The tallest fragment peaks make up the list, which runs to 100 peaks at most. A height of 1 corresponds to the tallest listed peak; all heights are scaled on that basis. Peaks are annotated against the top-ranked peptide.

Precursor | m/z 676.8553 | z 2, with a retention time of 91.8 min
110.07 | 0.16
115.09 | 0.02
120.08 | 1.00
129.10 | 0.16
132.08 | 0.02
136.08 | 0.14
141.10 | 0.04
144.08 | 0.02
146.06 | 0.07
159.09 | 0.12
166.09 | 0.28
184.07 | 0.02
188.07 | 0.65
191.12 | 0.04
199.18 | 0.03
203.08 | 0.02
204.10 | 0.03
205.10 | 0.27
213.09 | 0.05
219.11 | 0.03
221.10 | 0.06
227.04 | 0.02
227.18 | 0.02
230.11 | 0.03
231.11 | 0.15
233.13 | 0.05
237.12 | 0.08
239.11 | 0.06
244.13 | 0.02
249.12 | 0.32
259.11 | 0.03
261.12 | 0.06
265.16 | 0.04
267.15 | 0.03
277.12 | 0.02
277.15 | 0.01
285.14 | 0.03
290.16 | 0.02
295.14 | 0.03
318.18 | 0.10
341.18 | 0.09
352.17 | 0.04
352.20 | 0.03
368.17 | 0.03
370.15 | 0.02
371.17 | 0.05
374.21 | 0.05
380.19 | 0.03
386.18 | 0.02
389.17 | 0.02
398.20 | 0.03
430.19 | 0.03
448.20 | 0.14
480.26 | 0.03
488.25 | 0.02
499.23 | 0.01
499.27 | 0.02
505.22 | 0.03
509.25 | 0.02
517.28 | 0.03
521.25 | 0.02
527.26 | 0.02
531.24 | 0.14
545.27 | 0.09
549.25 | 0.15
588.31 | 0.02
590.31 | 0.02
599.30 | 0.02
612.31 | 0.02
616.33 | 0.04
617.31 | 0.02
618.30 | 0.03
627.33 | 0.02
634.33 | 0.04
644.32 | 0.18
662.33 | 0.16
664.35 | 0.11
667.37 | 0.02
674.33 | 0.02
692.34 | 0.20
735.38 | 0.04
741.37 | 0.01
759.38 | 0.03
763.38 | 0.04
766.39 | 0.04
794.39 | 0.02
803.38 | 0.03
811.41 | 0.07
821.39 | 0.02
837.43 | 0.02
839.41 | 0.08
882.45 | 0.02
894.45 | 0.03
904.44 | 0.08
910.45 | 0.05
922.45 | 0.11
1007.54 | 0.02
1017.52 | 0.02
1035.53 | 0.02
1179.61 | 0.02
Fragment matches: Imm-H 110.07, Imm-F 120.08, Imm-Y 136.08, Imm-W 159.09, int LL-CO 199.18, y1 205.10, int HT-H2O 221.10, int LL 227.18, int PY-CO 233.13, int HT 239.11, int PY 261.12, int YL 277.15, int FH 285.14, y2 318.18, int HTL 352.20, int FHT-H2O 368.17, int LPY 374.21, b6++ 380.19, int FHT 386.18, b3-H2O 430.19, b3 448.20, int FHTL 499.27, a4 521.25, b4-H2O 531.24, b4 549.25, a5 634.33, b5-H2O 644.32, b5 662.33, b6-H2O 741.37, b6 759.38, a7 894.45, b7-H2O 904.44, b7 922.45, a8 1007.54, b8-H2O 1017.52, b8 1035.53
Top candidate: YFHTLPYLLW, 99%
PTMs: none; Formula: C71H93N13O14; Theoretical neutral mass: 1351.6965 Da; Precursor error: -0.3 ppm; Intensity explained: 48%; Backbone bonds with an ion: 7 of 9; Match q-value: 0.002; Precursor neutral mass: 1351.696 Da; Order not fixed by the main ion series: Y1-H3

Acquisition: Source organism: Homo sapiens. Conditions of this sample: material: lung tumor tissue; clinical group: non-small cell lung carcinoma; extract: MHC class I immunoprecipitation (W6/32), eluted peptides. No protease was used to prepare these peptides. The experiment used orbitrap as its mass spectrometer.